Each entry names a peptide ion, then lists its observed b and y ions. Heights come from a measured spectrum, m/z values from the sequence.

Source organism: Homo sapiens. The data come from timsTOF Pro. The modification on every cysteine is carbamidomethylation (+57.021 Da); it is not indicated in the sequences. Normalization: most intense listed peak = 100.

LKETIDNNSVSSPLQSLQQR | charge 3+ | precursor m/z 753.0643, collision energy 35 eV
431.236 75 y3+
472.277 70 b4+
485.277 53 y8++
508.256 99 b9++
528.793 100 y9++
544.320 56 y4+
631.352 52 y5+
644.823 56 b12++
700.388 56 b6+
759.411 34 y6+
872.495 62 y7+
928.473 30 b8+
969.548 74 y8+
1056.580 32 y9+
1143.612 21 y10+
1288.638 14 b12+

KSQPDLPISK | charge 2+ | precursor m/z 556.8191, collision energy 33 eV
234.145 92 y2+
344.193 100 b3+
444.282 96 y4+
557.366 53 y5+
669.357 87 b6+
672.393 56 y6+
766.409 53 b7+
769.445 88 y7+
879.493 20 b8+
897.504 47 y8+
984.536 45 y9+

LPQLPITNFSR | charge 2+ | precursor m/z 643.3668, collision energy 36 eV
339.203 9 b3+
452.287 26 b4+
523.262 21 y4+
624.310 45 y5+
834.447 100 y7+
947.531 11 y8+
1075.589 17 y9+

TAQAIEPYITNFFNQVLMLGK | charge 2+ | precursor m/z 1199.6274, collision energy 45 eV
372.188 67 b4+
448.259 100 y4+
485.272 86 b5+
614.314 69 b6+
711.367 30 b7+
874.430 63 b8+
902.513 53 y8+
1049.581 21 y9+

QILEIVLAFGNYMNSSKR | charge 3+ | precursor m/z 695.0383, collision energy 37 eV
477.278 64 y4+
484.277 61 b4+
528.748 93 y9++
591.321 100 y5+
602.282 89 y10++
637.801 87 y11++
694.343 96 y12++
696.429 59 b6+
722.361 74 y6+
743.877 66 y13++
800.419 73 y14++
885.425 81 y7+
999.468 57 y8+
1056.489 51 y9+
1203.557 43 y10+
1274.595 37 y11+

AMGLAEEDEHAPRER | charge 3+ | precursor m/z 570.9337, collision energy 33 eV
373.190 65 b4+
447.731 62 y7++
557.315 65 y4+
569.765 52 y9++
628.353 23 y5+
634.287 73 y10++
669.805 75 y11++
754.858 100 y13++
820.378 92 y14++
1338.603 33 y11+

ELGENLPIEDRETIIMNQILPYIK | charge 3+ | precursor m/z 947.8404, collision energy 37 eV
429.198 84 b4+
520.313 31 y4+
543.241 73 b5+
560.315 67 y9++
633.397 23 y5+
656.325 17 b6+
746.481 38 y6+
748.865 23 b13++
788.444 70 y13++
866.462 62 b8+
866.495 59 y14++
874.540 9 y7+
988.530 84 y16++
988.583 26 y8+
995.504 56 b9+
1093.598 80 y18++
1105.062 100 b19++
1119.623 45 y9+
1150.140 57 y19++
1207.162 62 y20++
1232.707 23 y10+
1575.881 49 y13+

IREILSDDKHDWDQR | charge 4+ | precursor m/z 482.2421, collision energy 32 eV
303.178 69 y2+
399.235 67 b3+
428.688 49 y6++
512.319 46 b4+
550.249 100 y8++
604.284 47 y4+
625.403 51 b5+
719.311 24 y5+
856.370 67 y6+

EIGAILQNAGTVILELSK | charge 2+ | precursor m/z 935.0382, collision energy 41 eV
300.155 84 b3+
347.229 100 y3+
371.193 65 b4+
484.277 54 b5+
589.356 44 y5+
725.419 77 b7+
839.462 47 b8+
902.556 21 y8+
910.499 26 b9+
959.577 81 y9+
1030.614 33 y10+
1068.568 20 b11+
1272.716 26 y12+
1280.721 8 b13+

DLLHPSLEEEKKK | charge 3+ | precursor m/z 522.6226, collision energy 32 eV
275.208 100 y2+
403.303 59 y3+
479.261 65 b4+
495.777 59 y8++
532.345 47 y4+
544.303 72 y9++
612.833 85 y10++
646.330 58 b11++
661.388 74 y5+
663.346 63 b6+
669.375 85 y11++
776.430 63 b7+
903.515 48 y7+
990.547 52 y8+
1087.599 60 y9+

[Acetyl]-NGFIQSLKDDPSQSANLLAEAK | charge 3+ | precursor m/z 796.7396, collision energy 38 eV
218.150 65 y2+
347.193 69 y3+
418.230 42 y4+
531.314 38 y5+
602.293 8 b5+
614.830 100 y12++
644.398 99 y6+
758.441 55 y7+
829.478 57 y8+
916.510 42 y9+
1044.568 50 y10+
1131.600 46 y11+
1160.558 56 b10+
1228.653 8 y12+